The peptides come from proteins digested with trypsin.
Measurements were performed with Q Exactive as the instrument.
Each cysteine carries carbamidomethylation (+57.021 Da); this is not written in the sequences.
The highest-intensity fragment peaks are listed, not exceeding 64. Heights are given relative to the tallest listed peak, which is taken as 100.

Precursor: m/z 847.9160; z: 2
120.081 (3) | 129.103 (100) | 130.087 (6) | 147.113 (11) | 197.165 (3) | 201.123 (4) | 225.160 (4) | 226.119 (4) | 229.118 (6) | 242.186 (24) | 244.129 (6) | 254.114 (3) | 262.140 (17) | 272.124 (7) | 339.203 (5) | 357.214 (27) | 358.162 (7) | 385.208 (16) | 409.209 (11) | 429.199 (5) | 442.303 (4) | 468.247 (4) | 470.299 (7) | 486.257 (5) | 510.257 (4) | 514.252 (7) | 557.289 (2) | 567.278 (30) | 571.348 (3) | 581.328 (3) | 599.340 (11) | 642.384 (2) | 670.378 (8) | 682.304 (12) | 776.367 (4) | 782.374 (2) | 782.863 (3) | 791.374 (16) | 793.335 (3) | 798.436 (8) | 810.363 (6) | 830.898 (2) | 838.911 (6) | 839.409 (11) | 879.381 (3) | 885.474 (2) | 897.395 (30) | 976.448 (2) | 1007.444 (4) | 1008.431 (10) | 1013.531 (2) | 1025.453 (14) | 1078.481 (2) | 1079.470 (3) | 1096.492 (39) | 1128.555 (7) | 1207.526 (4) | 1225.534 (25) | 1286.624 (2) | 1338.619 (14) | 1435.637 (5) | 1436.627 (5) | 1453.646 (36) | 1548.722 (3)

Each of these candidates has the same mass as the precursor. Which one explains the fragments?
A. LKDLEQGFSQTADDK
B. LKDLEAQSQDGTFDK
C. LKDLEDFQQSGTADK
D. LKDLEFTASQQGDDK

The peptide is LKDLEAQSQDGTFDK (B).

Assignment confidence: 0.99
Peak identities: Imm-F (120.081), y1-H2O (129.103), y1-NH3 (130.087), y1 (147.113), int. DL-CO (201.123), b2-NH3 (225.160), int. DL (229.118), b2 (242.186), y2-H2O (244.129), y2 (262.140), b3-H2O (339.203), b3 (357.214), int. DLE (358.162), y3 (409.209), int. DLEA (429.199), a4 (442.303), b4 (470.299), int. KDLE (486.257), y4 (510.257), y5 (567.278), a5 (571.348), b5-H2O (581.328), b5 (599.340), a6 (642.384), b6 (670.378), y6 (682.304), y14-H2O++ (782.374), y14-NH3++ (782.863), y14++ (791.374), y7-NH3 (793.335), b7 (798.436), y7 (810.363), parent-H2O++ (838.911), parent-NH3++ (839.409), y8-H2O (879.381), b8 (885.474), y8 (897.395), y9-H2O (1007.444), y9-NH3 (1008.431), b9 (1013.531), y9 (1025.453), y10-H2O (1078.481), y10-NH3 (1079.470), y10 (1096.492), b10 (1128.555), y11-H2O (1207.526), y11 (1225.534), b12 (1286.624), y12 (1338.619), y13-H2O (1435.637), y13-NH3 (1436.627), y13 (1453.646), b14 (1548.722)